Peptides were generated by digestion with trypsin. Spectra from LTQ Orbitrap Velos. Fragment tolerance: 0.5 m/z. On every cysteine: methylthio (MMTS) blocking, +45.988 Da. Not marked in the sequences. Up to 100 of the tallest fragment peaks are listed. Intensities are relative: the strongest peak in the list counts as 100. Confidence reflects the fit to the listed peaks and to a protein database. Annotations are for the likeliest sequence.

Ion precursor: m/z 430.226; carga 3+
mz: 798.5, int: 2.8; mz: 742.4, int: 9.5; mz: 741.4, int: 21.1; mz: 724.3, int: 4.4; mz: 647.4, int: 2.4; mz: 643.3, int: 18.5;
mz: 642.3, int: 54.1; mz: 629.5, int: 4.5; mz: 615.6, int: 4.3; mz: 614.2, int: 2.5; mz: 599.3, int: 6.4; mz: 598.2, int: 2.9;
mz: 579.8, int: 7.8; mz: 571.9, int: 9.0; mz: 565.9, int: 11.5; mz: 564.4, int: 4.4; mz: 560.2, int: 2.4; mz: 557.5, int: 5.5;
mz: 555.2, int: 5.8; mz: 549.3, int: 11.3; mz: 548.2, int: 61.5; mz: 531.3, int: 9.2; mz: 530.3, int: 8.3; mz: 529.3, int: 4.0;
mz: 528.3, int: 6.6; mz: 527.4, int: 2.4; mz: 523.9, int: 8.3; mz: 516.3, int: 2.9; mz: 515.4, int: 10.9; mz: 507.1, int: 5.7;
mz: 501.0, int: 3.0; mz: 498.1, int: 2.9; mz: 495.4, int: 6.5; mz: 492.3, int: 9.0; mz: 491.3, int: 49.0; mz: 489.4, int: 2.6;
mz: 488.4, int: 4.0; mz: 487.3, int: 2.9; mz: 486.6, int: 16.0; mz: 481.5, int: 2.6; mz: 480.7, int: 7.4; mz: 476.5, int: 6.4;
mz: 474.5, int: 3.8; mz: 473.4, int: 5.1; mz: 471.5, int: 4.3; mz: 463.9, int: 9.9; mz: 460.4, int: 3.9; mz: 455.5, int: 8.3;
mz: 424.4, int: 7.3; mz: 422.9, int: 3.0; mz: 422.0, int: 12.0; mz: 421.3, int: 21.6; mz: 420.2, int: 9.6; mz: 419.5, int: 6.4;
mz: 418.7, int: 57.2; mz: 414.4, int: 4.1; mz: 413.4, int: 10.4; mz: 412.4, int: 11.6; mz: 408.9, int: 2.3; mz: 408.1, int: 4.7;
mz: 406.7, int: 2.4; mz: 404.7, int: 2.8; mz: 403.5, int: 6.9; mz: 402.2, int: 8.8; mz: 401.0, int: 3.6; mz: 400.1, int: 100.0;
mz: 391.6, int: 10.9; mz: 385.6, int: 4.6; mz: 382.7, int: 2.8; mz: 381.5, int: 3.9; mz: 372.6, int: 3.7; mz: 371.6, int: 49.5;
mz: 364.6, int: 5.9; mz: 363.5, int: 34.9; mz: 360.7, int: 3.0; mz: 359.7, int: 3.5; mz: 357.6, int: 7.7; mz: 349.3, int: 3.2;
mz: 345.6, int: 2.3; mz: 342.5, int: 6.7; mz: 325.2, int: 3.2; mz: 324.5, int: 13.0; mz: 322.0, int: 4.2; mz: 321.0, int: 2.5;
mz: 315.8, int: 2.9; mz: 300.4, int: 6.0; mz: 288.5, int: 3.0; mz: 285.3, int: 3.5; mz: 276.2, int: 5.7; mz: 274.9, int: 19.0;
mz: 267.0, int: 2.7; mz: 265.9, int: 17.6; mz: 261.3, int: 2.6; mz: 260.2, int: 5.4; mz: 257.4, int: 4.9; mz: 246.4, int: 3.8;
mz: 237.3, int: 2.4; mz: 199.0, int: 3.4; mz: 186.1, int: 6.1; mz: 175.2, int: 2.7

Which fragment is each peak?
276.2	y2 +TR
491.3	y4 +QS
548.2	y5 +G
274.9	y5++
647.4	y6 +V
324.5	y6++
528.3	b4
642.3	b5 +N
741.4	b6 +V
371.6	b6++
798.5	b7 +G
400.1	b7++
463.9	b8++ +Q
530.3	y5-H2O
531.3	y5-NH3
492.3	y4 isotope
549.3	y5 isotope
643.3	b5 isotope
742.4	b6 isotope

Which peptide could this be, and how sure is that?
LWDLNVGQSTR
Match probability: 0.99

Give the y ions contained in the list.
y2, y4, y5 and y6.